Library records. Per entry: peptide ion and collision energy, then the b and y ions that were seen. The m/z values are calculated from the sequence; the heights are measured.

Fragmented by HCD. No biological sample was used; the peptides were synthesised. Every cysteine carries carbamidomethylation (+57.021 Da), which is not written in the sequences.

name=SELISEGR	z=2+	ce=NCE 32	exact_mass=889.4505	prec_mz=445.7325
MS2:
[448.215,100] y(4)
[217.082,90] b(2)
[674.383,88] y(6)
[561.299,82] y(5)
[232.140,24] y(2)
[330.166,22] b(3)
[361.183,7] y(3)
[175.119,5] y(1)
[803.426,2] y(7)
[443.250,1] b(4)
[281.153,1] y(5)(2+)

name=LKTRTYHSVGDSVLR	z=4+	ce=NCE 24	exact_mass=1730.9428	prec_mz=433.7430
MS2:
[288.203,100] y(2)
[420.223,48] b(11)(3+)
[494.272,41] b(8)(2+)
[646.352,41] y(6)
[673.347,33] b(12)(2+)
[497.595,29] y(13)(3+)
[540.294,28] y(14)(3+)
[474.303,27] y(4)
[387.271,26] y(3)
[629.831,25] b(11)(2+)
[450.756,24] b(7)(2+)
[485.259,24] y(9)(2+)
[449.233,19] b(12)(3+)
[329.851,17] b(8)(3+)
[362.873,14] b(9)(3+)
[381.880,12] b(10)(3+)
[175.119,10] y(1)
[543.806,7] b(9)(2+)
[237.655,7] y(4)(2+)
[589.330,7] y(5)
[323.842,7] y(9)(3+)
[572.317,7] b(10)(2+)
[194.139,5] y(3)(2+)
[300.840,3] b(7)(3+)
[242.186,3] b(2)
[295.169,2] y(5)(2+)
[144.605,2] y(2)(2+)
[373.214,2] y(7)(2+)
[745.420,2] y(7)
[722.881,2] b(13)(2+)
[416.730,2] y(8)(2+)
[832.452,1] y(8)
[482.256,1] b(13)(3+)
[900.505,1] b(7)
[323.680,1] y(6)(2+)
[250.171,1] b(4)(2+)
[763.446,1] b(6)
[463.913,1] y(12)(3+)
[300.695,1] b(5)(2+)

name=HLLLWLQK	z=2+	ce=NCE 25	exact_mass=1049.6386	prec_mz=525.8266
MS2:
[800.503,100] y(6)
[251.150,95] b(2)
[913.587,39] y(7)
[776.482,25] b(6)
[663.398,24] b(5)
[687.419,21] y(5)
[147.113,20] y(1)
[904.540,15] b(7)
[275.171,14] y(2)
[364.234,14] b(3)
[477.318,13] b(4)
[574.335,13] y(4)
[388.255,10] y(3)
[388.745,5] b(6)(2+)
[332.202,4] b(5)(2+)
[457.297,1] y(7)(2+)
[452.774,1] b(7)(2+)

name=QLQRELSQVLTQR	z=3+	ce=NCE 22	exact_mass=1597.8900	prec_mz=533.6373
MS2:
[517.309,100] y(4)
[616.378,52] y(5)
[404.225,51] y(3)
[541.801,34] b(9)(2+)
[679.381,34] y(11)(2+)
[492.267,31] b(8)(2+)
[831.468,19] y(7)
[744.436,18] y(6)
[855.468,12] b(7)
[259.158,11] y(4)(2+)
[428.238,10] b(7)(2+)
[983.527,9] b(8)
[416.238,8] y(7)(2+)
[372.722,8] y(6)(2+)
[242.150,8] b(2)
[384.722,8] b(6)(2+)
[308.692,7] y(5)(2+)
[598.343,7] b(10)(2+)
[768.436,7] b(6)
[615.352,6] y(10)(2+)
[303.178,6] y(2)
[1082.595,4] b(9)
[175.119,4] y(1)
[735.923,4] y(12)(2+)
[648.867,2] b(11)(2+)
[655.352,2] b(5)
[328.180,1] b(5)(2+)

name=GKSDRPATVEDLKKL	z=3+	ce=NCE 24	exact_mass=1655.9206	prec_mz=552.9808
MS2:
[736.409,100] y(13)(2+)
[186.124,24] b(2)
[578.783,23] b(11)(2+)
[260.197,22] y(2)
[699.373,20] b(13)(2+)
[456.749,13] b(9)(2+)
[521.270,12] b(10)(2+)
[501.376,9] y(4)
[635.325,8] b(12)(2+)
[745.445,7] y(6)
[544.284,6] b(5)
[273.156,5] b(3)
[692.893,5] y(12)(2+)
[635.380,5] y(11)(2+)
[616.403,5] y(5)
[407.214,4] b(8)(2+)
[373.226,4] y(6)(2+)
[1269.643,3] b(12)
[1156.559,3] b(11)
[422.761,2] y(7)(2+)
[473.284,2] y(8)(2+)
[844.514,2] y(7)
[388.292,2] y(3)
[912.490,2] b(9)
[388.183,2] b(4)
[132.102,2] y(1)
[308.705,2] y(5)(2+)

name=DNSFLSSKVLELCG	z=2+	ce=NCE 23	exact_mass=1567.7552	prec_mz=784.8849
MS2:
[236.070,100] y(2)
[349.154,47] y(3)
[992.508,40] y(9)
[1220.616,37] b(11)
[1333.700,34] b(12)
[1105.592,26] y(10)
[667.354,25] b(12)(2+)
[610.812,22] b(11)(2+)
[747.369,18] b(13)(2+)
[905.476,15] y(8)
[577.262,14] b(5)
[317.109,13] b(3)
[478.197,13] y(4)
[230.077,12] b(2)
[464.178,12] b(4)
[978.489,12] b(9)
[1252.661,9] y(11)
[664.294,7] b(6)
[818.444,6] y(7)
[690.349,5] y(6)
[591.281,5] y(5)
[879.421,4] b(8)

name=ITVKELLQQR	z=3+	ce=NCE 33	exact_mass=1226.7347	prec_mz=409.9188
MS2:
[786.447,100] y(6)
[431.236,59] y(3)
[457.775,57] y(7)(2+)
[657.404,56] y(5)
[914.542,49] y(7)
[544.320,40] y(4)
[303.178,21] y(2)
[175.119,16] y(1)
[215.139,13] b(2)
[571.345,13] b(5)
[557.833,12] y(9)(2+)
[684.429,9] b(6)
[507.309,9] y(8)(2+)
[442.302,6] b(4)
[152.092,1] y(2)(2+)

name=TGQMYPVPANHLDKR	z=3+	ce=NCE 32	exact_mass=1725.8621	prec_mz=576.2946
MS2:
[475.762,100] y(8)(2+)
[950.517,54] y(8)
[303.214,42] y(2)
[573.823,39] y(10)(2+)
[287.135,35] b(3)
[655.354,19] y(11)(2+)
[159.076,12] b(2)
[1146.638,9] y(10)
[418.175,8] b(4)
[175.119,8] y(1)
[525.296,7] y(9)(2+)
[720.874,6] y(12)(2+)
[853.464,5] y(7)
[782.427,5] y(6)
[1049.585,4] y(9)
[668.384,4] y(5)
[531.325,4] y(4)
[427.236,3] y(7)(2+)
[581.239,3] b(5)
[391.717,3] y(6)(2+)
[776.882,2] b(14)(2+)
[418.241,2] y(3)
[334.696,1] y(5)(2+)
[813.414,1] y(14)(2+)
[1309.701,1] y(11)
[784.904,1] y(13)(2+)

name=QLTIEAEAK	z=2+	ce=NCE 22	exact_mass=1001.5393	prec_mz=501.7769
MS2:
[547.272,100] y(5)
[761.404,68] y(7)
[418.230,39] y(4)
[660.356,32] y(6)
[381.206,30] y(7)(2+)
[242.150,29] b(2)
[218.150,20] y(2)
[347.193,8] y(3)
[147.113,6] y(1)
[330.682,6] y(6)(2+)
[343.198,5] b(3)
[874.488,4] y(8)
[785.404,2] b(7)
[437.748,1] y(8)(2+)
[456.282,1] b(4)
[856.441,1] b(8)